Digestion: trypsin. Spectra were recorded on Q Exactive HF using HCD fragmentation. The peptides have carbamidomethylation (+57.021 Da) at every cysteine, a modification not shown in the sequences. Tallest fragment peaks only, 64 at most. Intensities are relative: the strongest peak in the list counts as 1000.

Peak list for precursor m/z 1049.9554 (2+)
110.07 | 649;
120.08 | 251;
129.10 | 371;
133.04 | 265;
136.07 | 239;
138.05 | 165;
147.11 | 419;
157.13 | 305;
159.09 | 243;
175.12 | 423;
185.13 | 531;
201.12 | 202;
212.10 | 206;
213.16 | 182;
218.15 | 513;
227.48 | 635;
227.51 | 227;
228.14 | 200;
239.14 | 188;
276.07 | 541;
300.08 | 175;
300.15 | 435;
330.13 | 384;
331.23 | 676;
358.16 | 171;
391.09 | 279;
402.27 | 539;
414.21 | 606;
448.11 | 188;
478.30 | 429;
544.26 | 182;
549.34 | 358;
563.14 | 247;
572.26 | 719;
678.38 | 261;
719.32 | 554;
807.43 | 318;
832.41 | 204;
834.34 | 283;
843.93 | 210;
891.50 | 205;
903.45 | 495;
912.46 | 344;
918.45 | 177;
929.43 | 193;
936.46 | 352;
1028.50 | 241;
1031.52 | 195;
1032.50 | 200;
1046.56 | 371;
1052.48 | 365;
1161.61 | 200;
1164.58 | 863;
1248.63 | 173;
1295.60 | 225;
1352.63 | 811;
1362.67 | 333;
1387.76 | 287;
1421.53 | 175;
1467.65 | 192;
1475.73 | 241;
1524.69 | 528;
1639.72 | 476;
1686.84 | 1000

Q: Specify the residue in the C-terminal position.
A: Lysine (K)

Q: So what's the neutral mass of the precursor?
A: First m/z − 1.00728, then × 2: 2097.896 Da.

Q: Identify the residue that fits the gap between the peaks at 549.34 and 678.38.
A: The interval measures 129.04 and matches glutamate (E), residue mass 129.04.

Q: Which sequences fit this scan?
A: LADCDGDGMLDEEEFALAK
Confidence: 0.99

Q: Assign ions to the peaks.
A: F immonium = 120.08; y1-H2O = 129.10; C(cam) immonium = 133.04; y1 = 147.11; a2 = 157.13; b2 = 185.13; y2-NH3 = 201.12; y2 = 218.15; b3 = 300.15; y3 = 331.23; internal LDE = 358.16; internal DCD = 391.09; y4 = 402.27; internal DCDG = 448.11; y5 = 549.34; y6 = 678.38; y7 = 807.43; y8-H2O = 918.45; y8 = 936.46; y10 = 1164.58; y11 = 1295.60; y12 = 1352.63; b13 = 1421.53; y13 = 1467.65; y14 = 1524.69; y15 = 1639.72

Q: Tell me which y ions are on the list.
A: y1, y2, y3, y4, y5, y6, y7, y8, y10, y11, y12, y13, y14 and y15.